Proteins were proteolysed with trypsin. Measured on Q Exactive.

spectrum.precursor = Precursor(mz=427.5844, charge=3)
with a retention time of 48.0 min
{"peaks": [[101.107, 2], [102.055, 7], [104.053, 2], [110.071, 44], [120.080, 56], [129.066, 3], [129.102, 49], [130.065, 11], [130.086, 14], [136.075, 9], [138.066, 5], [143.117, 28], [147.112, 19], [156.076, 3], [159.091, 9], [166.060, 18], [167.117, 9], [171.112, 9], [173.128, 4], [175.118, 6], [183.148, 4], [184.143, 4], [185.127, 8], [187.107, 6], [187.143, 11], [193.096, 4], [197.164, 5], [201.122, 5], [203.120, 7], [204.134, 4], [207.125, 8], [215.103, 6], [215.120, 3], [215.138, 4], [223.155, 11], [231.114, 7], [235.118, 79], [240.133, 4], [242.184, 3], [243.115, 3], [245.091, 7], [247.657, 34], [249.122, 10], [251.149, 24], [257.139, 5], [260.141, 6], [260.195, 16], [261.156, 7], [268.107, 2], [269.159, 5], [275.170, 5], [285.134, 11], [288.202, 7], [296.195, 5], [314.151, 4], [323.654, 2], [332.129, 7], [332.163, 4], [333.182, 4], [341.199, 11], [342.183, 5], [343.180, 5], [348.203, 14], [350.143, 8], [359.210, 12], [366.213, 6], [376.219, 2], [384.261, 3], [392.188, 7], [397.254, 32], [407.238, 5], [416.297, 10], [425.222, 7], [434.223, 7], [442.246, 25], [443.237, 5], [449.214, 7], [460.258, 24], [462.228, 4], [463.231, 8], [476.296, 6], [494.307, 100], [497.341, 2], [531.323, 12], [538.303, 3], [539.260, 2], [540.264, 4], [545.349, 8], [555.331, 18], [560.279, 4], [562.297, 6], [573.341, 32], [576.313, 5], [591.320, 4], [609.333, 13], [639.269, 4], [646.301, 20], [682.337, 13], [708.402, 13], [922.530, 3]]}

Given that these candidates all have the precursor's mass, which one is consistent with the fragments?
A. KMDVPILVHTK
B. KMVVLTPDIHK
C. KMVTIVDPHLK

Answer: C (KMVTIVDPHLK). Matching b and y ions: 2 for A, 6 for B and 12 for C.

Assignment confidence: 99%
Ion assignments:
* 147.112 = y1
* 260.195 = y2
* 397.254 = y3
* 494.307 = y4
* 247.657 = y4++
* 609.333 = y5
* 708.402 = y6
* 922.530 = y8
* 260.141 = b2
* 359.210 = b3
* 460.258 = b4
* 573.341 = b5
* 129.102 = y1-H2O
* 130.086 = y1-NH3
* 242.184 = y2-H2O
* 476.296 = y4-H2O
* 591.320 = y5-H2O
* 243.115 = b2-NH3
* 341.199 = b3-H2O
* 342.183 = b3-NH3
* 442.246 = b4-H2O
* 555.331 = b5-H2O
* 101.107 = a1
* 545.349 = a5
* 314.151 = internal-MVT-H2O
* 332.163 = internal-MVT
* 348.203 = internal-PHL
* 350.143 = internal-DPH
* 449.214 = internal-VDPH
* 463.231 = internal-DPHL
* 104.053 = imm. M
* 110.071 = imm. H